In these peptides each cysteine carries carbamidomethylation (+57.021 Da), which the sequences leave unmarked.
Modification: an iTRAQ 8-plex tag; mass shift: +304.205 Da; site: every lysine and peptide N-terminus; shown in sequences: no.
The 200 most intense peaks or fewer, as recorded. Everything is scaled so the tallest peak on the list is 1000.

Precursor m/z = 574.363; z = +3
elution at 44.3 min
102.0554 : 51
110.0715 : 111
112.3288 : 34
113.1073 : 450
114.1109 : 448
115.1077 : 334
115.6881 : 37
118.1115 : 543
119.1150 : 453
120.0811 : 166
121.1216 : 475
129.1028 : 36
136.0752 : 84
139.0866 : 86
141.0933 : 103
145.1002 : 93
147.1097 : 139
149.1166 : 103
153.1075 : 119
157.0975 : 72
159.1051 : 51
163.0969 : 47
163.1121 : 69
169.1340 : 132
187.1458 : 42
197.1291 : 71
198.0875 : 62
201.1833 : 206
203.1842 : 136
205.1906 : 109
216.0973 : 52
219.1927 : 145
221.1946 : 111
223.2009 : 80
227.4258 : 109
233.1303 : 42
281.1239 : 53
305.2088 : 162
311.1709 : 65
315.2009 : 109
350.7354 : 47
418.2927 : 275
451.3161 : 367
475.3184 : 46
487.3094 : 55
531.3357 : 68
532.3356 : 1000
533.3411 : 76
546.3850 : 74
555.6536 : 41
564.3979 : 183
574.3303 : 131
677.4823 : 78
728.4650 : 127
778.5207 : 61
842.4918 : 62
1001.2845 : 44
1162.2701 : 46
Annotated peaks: 451.3161 = y1, 564.3979 = y2, 677.4823 = y3, 778.5207 = y4, 418.2927 = b1, 532.3356 = b2, 728.4650 = b4, 842.4918 = b5, 546.3850 = y2-18, 311.1709 = internal NPV, 305.2088 = intact tag, 113.1073 = tag reporter, 114.1109 = tag reporter, 115.1077 = tag reporter, 118.1115 = tag reporter, 119.1150 = tag reporter, 121.1216 = tag reporter, 533.3411 = b2 13C
Rank 1: LNPVNTTLLK
Est. probability: 0.99
Formula: C64[13C]14H137N19[15N]2O21; Calculated monoisotopic mass: 1720.0708 Da; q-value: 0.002; Protein: NDRG family member 3 (NDRG3, A0A8C2SI67); Observed mass: 1720.067 Da

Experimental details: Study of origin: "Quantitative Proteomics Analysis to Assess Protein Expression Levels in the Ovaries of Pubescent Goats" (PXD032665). Sample species: Capra hircus. Sample conditions: strain: Anhui white goat; material: ovary; itraq mix: prepubertal and pubertal ovaries. Proteolytic enzyme: trypsin. The mass spectrometer used for acquisition was Q Exactive HF.